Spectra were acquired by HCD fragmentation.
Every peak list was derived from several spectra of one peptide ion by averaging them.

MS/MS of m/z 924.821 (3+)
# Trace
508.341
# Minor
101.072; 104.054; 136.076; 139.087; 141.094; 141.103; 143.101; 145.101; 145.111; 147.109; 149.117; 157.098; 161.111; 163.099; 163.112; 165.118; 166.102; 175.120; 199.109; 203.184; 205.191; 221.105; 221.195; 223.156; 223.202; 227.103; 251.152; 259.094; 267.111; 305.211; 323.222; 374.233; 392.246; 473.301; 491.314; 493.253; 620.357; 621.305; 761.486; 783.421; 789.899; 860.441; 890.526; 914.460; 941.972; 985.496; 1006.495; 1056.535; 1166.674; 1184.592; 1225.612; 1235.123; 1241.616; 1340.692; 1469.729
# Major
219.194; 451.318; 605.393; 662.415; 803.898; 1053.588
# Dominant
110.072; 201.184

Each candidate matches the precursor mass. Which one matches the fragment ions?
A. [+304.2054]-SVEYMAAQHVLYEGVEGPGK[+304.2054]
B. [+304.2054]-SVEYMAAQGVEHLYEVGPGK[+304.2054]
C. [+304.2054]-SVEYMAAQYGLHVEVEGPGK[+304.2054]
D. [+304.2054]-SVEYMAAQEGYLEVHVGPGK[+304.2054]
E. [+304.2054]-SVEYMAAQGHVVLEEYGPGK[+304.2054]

Answer: B
How many b and y ions match? 14 for A, 23 for B, 14 for C, 14 for D and 13 for E.

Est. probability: 0.99
Peak labels: imm Q 101.072 | imm M 104.054 | imm H 110.072 | imm Y 136.076 | int(GV) 157.098 | int(HL-CO) 223.156 | int(HL) 251.152 | int(EH) 267.111 | intact tag 305.211 | b(1) 392.246 | y(1) 451.318 | b(2)-H2O 473.301 | b(2) 491.314 | y(2) 508.341 | y(3) 605.393 | b(3) 620.357 | y(4) 662.415 | y(5) 761.486 | b(4) 783.421 | b(12)²⁺ 803.898 | b(13)²⁺ 860.441 | y(6) 890.526 | b(5) 914.460 | b(14)²⁺ 941.972 | b(6) 985.496 | b(15)²⁺ 1006.495 | y(7) 1053.588 | b(7) 1056.535 | y(8) 1166.674 | b(8) 1184.592 | b(9) 1241.616 | b(10) 1340.692 | b(11) 1469.729